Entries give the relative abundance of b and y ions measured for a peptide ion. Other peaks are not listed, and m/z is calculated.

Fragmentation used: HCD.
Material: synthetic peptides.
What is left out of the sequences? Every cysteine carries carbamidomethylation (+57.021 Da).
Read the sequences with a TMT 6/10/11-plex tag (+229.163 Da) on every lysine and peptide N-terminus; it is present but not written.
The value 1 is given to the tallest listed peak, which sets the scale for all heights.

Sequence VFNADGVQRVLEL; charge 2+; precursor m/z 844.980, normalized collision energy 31
261.1445[0.02][y2+] 329.2386[0.66][b1+] 374.2286[0.02][y3+] 476.3070[0.21][b2+] 590.3500[0.14][b3+] 608.8354[0.27][b9++]
629.3981[0.05][y5+] 658.3696[0.17][b10++] 661.3871[0.10][b4+] 714.9117[0.27][b11++] 757.4567[0.05][y6+] 776.4140[1.00][b5+]
779.4330[0.73][b12++] 833.4355[0.10][b6+] 856.5251[0.01][y7+] 913.5466[0.98][y8+] 932.5039[0.17][b7+] 1028.5735[0.06][y9+]
1060.5625[0.04][b8+] 1099.6106[0.06][y10+] 1213.6536[0.09][y11+] 1360.7219[0.23][y12+]

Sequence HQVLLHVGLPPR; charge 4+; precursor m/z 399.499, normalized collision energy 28
175.1190[0.19][y1+] 184.1182[0.10][b1++] 185.1159[0.13][y3++] 248.1475[0.22][b2++] 272.1717[0.12][y2+] 297.6817[0.23][b3++]
319.7029[0.02][y6++] 319.8659[0.22][b6+++] 352.8887[0.03][b7+++] 354.2237[0.40][b4++] 367.2291[0.35][b1+] 369.2245[0.79][y3+]
371.8959[0.22][b8+++] 388.2323[0.17][y7++] 409.5905[0.02][b9+++] 410.2557[0.07][y11+++] 410.7657[0.14][b5++] 444.7743[0.05][y8++]
479.2952[0.43][b6++] 482.3085[0.14][y4+] 495.2877[0.13][b2+] 501.3164[0.11][y9++] 528.8294[0.03][b7++] 539.3300[1.00][y5+]
550.8506[0.04][y10++] 557.3401[0.17][b8++] 594.3561[0.11][b3+] 613.8822[0.03][b9++] 638.3984[0.23][y6+] 707.4402[0.18][b4+]
775.4573[0.05][y7+] 820.5242[0.36][b5+] 888.5414[0.02][y8+]

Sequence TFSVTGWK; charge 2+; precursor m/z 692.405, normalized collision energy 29
331.2179[0.58][b1+] 376.2757[0.56][y1+] 478.2863[0.41][b2+] 562.3550[0.24][y2+] 565.3184[0.47][b3+] 619.3765[0.69][y3+]
664.3867[0.70][b4+] 720.4242[1.00][y4+] 765.4344[0.42][b5+] 819.4926[0.31][y5+] 822.4559[0.26][b6+] 906.5247[0.45][y6+]
1008.5352[0.30][b7+] 1053.5930[0.65][y7+]

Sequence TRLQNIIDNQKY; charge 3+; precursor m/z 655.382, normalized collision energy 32
182.0812[0.03][y1+] 244.1631[0.04][b2++] 364.7345[0.03][b4++] 421.7559[0.17][b5++] 478.2979[0.28][b6++] 534.8400[0.23][b7++]
539.3391[0.24][y2+] 592.3535[1.00][b8++] 649.3749[0.32][b9++] 667.3976[0.13][y3+] 713.4042[0.11][b10++] 781.4406[0.58][y4+]
842.5046[0.09][b5+] 896.4675[0.64][y5+] 955.5886[0.13][b6+] 1009.5516[0.29][y6+] 1068.6727[0.06][b7+] 1122.6356[0.04][y7+]
1183.6996[0.15][b8+] 1297.7426[0.04][b9+] 1425.8011[0.03][b10+]

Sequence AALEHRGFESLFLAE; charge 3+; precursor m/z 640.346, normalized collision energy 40
148.0604[0.74][y1+] 219.0975[0.50][y2+] 301.2073[0.11][b1+] 332.1816[0.02][y3+] 372.2444[0.12][b2+] 454.2692[0.09][b6++]
482.7799[0.03][b7++] 485.3285[0.09][b3+] 556.3141[0.06][b8++] 614.3711[0.25][b4+] 620.8354[0.43][b9++] 664.3514[0.95][b10++]
720.8935[1.00][b11++] 751.4300[0.04][b5+] 794.4277[0.67][b12++] 850.9697[0.05][b13++] 1240.6636[0.02][b9+]

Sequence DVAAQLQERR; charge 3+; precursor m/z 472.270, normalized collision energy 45
166.1137[0.27][y2++] 175.1190[0.70][y1+] 230.6350[0.01][y3++] 294.6642[0.01][y4++] 331.2201[0.05][y2+] 345.1971[0.79][b1+]
351.2063[0.02][y5++] 444.2656[0.82][b2+] 450.7541[0.03][y7++] 460.2627[0.02][y3+] 486.2727[0.04][y8++] 515.3027[1.00][b3+]
535.8069[0.06][y9++] 586.3398[0.39][b4+] 588.3212[0.03][y4+] 701.4053[0.02][y5+] 714.3984[0.14][b5+] 827.4824[0.01][b6+]
900.5010[0.02][y7+] 955.5410[0.04][b7+] 971.5381[0.01][y8+]

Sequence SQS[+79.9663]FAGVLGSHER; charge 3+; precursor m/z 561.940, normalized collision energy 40
175.1190[0.40][y1+] 221.1139[0.05][y3++] 264.6299[0.04][y4++] 293.1406[0.12][y5++] 304.1616[0.09][y2+] 349.6826[0.17][y6++]
427.7276[0.02][y8++] 441.2205[0.10][y3+] 445.2608[0.18][b2+] 528.2525[0.17][y4+] 585.2739[1.00][y5+] 698.3580[0.69][y6+]
759.3276[0.03][b4+] 797.4265[0.07][y7+] 830.3647[0.05][b5+] 854.4479[0.29][y8+] 887.3862[0.17][b6+] 925.4850[0.05][y9+]
986.4546[0.03][b7+]

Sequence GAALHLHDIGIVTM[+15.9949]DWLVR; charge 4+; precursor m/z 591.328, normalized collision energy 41
175.1190[0.39][y1+] 274.1874[0.15][y2+] 287.1917[0.02][b1+] 310.5221[0.01][b7+++] 340.2081[0.44][b5++] 348.8644[0.03][b8+++]
358.2288[0.10][b2+] 387.2714[0.23][y3+] 396.7501[0.11][b6++] 405.5663[0.01][b10+++] 429.2659[0.40][b3+] 465.2796[0.20][b7++]
518.2682[0.01][y8++] 522.7930[1.00][b8++] 542.3500[0.81][b4+] 573.3508[0.51][y4+] 579.3351[0.12][b9++] 607.8458[0.50][b10++]
664.3878[0.04][b11++] 679.4089[0.64][b5+] 688.3777[0.25][y5+] 792.4929[0.35][b6+] 835.4131[0.03][y6+] 936.4608[0.03][y7+]
1044.5787[0.01][b8+]

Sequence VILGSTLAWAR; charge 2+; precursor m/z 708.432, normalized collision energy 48
175.1190[0.74][y1+] 246.1561[0.10][y2+] 329.2386[1.00][b1+] 432.2354[0.07][y3+] 442.3227[0.51][b2+] 503.2725[0.10][y4+]
555.4067[0.19][b3+] 612.4282[0.21][b4+] 616.3566[0.05][y5+] 699.4603[0.22][b5+] 800.5079[0.25][b6+] 861.4577[0.11][y8+]
913.5920[0.08][b7+] 974.5418[0.11][y9+] 1087.6259[0.09][y10+]

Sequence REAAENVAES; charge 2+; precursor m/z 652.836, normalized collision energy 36
106.0499[0.04][y1+] 235.0925[0.04][y2+] 306.1296[0.02][y3+] 386.2713[0.03][b1+] 393.7190[0.19][b5++] 450.7405[1.00][b6++]
500.2747[0.77][b7++] 515.3139[0.02][b2+] 535.7932[0.77][b8++] 600.3145[0.58][b9++] 657.3881[0.03][b4+] 786.4307[0.09][b5+]
900.4736[0.38][b6+] 999.5421[0.10][b7+] 1070.5792[0.11][b8+]

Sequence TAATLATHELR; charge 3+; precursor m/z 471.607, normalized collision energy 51
175.1190[0.51][y1+] 277.6559[0.10][y4++] 288.2030[0.39][y2+] 331.2179[0.52][b1+] 402.2550[1.00][b2+] 417.2456[0.18][y3+]
473.2921[0.95][b3+] 554.3045[0.09][y4+] 574.3398[0.38][b4+] 655.3522[0.06][y5+] 687.4238[0.04][b5+] 726.3893[0.05][y6+]
758.4610[0.02][b6+]